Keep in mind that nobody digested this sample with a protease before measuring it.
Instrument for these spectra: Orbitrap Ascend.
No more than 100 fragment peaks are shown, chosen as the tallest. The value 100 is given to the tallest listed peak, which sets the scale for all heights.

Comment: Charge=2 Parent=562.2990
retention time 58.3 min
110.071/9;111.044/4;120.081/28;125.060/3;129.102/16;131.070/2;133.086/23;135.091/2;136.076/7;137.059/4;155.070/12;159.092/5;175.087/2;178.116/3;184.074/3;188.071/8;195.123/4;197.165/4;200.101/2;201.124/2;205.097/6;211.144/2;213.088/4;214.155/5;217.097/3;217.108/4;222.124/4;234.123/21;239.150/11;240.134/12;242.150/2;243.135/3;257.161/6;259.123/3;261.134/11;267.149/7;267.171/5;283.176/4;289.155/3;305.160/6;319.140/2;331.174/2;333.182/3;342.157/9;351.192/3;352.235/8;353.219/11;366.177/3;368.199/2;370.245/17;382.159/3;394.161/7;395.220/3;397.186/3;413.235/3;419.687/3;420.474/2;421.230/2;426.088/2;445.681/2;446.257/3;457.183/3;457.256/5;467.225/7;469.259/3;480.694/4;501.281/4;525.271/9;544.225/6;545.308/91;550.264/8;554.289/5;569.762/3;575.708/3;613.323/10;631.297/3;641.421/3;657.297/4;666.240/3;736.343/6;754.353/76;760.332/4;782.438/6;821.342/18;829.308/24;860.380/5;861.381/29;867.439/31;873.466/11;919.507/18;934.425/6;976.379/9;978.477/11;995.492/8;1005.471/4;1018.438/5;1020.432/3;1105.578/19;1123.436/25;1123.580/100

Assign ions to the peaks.
y1+: 205.097
y2+: 342.157
y3+: 457.183
y5+: 657.297
y6+: 754.353
y7+: 867.439
y8+: 995.492
b2+: 257.161
b3+: 370.245
b7+: 782.438
b8+: 919.507
y6-H2O+: 736.343
y8-NH3+: 978.477
b2-H2O+: 239.150
b2-NH3+: 240.134
b3-H2O+: 352.235
b3-NH3+: 353.219
internal PISDH: 550.264
Imm-H: 110.071
Imm-W: 159.092

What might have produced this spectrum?
KQIPISDHW
Confidence in the match: near certain

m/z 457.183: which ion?
Assignment for m/z 457.183: y3+, i.e. the last 3 residues (DHW), charge 1+.